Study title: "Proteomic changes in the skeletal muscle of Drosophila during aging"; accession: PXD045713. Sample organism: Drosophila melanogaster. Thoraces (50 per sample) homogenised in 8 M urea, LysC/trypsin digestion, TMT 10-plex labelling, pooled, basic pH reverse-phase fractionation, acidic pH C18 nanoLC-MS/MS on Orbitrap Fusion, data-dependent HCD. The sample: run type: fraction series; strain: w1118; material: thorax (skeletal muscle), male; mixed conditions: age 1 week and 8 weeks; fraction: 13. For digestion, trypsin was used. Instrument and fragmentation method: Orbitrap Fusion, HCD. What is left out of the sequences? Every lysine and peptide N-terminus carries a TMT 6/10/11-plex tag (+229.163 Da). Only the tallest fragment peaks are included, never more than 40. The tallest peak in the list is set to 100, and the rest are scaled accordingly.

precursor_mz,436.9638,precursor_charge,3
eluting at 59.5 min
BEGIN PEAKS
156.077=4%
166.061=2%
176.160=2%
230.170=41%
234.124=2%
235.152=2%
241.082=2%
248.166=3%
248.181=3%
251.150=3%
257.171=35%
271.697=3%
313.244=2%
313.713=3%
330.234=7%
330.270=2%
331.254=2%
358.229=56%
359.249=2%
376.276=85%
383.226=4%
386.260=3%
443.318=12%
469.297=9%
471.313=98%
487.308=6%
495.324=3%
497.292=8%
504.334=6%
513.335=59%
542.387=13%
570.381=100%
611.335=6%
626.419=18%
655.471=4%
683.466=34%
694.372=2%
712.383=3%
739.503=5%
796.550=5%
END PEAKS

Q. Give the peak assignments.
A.
cleaved tag	230.17
int LH	251.15
y2^2	257.17
y3^2	313.71
a1	330.23
b1	358.23
y1-NH3	359.25
y1	376.28
a2	443.32
b2	471.31
y2-H2O	495.32
y2	513.34
a3	542.39
b3	570.38
y3	626.42
a4	655.47
b4	683.47
y4	739.50
b5	796.55

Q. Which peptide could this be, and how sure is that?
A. {"QLVILHK": "99%"}

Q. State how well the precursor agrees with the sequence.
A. The calculated m/z is 436.9638, so the error is +0.1 ppm.